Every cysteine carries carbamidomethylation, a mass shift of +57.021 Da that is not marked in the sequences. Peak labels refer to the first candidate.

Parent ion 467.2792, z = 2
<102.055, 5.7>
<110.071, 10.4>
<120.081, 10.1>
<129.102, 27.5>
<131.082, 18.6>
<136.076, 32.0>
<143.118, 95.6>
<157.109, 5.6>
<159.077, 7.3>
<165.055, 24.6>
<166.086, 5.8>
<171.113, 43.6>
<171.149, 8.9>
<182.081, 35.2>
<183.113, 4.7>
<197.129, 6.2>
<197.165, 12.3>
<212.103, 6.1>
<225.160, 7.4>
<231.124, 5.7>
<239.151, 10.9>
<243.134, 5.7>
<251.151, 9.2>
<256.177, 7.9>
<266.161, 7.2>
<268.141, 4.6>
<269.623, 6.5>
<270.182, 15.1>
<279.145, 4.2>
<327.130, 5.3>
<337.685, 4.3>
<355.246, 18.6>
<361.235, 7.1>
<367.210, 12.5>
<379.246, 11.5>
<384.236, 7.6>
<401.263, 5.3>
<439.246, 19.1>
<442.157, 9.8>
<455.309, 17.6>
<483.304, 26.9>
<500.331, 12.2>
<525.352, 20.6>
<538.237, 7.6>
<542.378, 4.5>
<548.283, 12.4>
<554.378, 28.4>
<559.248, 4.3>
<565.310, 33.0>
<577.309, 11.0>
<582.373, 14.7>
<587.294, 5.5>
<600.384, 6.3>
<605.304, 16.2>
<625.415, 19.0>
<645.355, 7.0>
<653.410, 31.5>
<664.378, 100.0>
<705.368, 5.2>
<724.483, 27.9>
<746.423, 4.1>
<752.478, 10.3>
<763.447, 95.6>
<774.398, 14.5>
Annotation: y1 +Y at 182.08; y4 +RQV at 565.31; y5 +V at 664.38; y6 +V at 763.45; b2 +GL at 171.11; b3 +V at 270.18; b5 +VR at 525.35; b6 +Q at 653.41; b7 +V at 752.48; y4-NH3 at 548.28; y6-NH3 at 746.42; a2 at 143.12; a6 at 625.42; a7 at 724.48; internal-VR at 256.18; internal-VVR at 355.25; internal-VRQ at 384.24; internal-VVRQ at 483.30; imm(Y) at 136.08
Interpretation: GLVVRQVY
ID confidence: very high
Monoisotopic mass: 932.5444 Da | Precursor mass error: -0.5 ppm | Backbone bonds with an ion: 6 of 7 | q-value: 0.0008 | Measured neutral mass: 932.544 Da | Residues the ladder does not order: G1-L2

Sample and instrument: Sample species: Caenorhabditis elegans. Sample conditions: strain: syp-4::ha(ie29); gfp::cosa-1(meIs8); genotype: HA-tagged SYP-4, GFP-tagged COSA-1; material: meiotic nuclei from germline; time: young adult (48 hours after L1); medium: peptone-enriched nematode growth medium with E. coli OP50; treatment: bait: anti-HA antibody (SYP-4::HA); extract: anti-HA immunoprecipitation, in-gel digestion. The proteins were cleaved with chymotrypsin.